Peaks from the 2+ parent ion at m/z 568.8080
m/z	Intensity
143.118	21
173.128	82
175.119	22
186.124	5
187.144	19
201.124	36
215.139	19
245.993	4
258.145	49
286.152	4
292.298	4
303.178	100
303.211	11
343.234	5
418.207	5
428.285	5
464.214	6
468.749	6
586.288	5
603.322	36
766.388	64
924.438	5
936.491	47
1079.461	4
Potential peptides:
#1 SLGLYGKDQR (0.99)
Elemental formula: C49H81N15O16; Precursor error: +2.5 ppm; Matched intensity: 82%; Protein: Glutathione S-transferase (LOC100053249, F6VSN2); Residues: 86-95; Order not shown by the fragments: S1-L2, G6-K7
Matched peaks: 303.178: y2; 173.128: a2; 766.388: y6; 258.145: b3; 936.491: y8; 201.124: b2; 603.322: y5; 175.119: y1; 468.749: y8++; 464.214: internal YGKD; 418.207: y3; 186.124: internal GK; 286.152: y2-NH3

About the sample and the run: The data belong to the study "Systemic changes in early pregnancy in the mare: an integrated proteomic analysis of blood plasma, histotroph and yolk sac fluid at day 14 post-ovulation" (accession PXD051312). Taxon: Equus caballus. Cleavage enzyme: trypsin. Fragment ions were generated by HCD.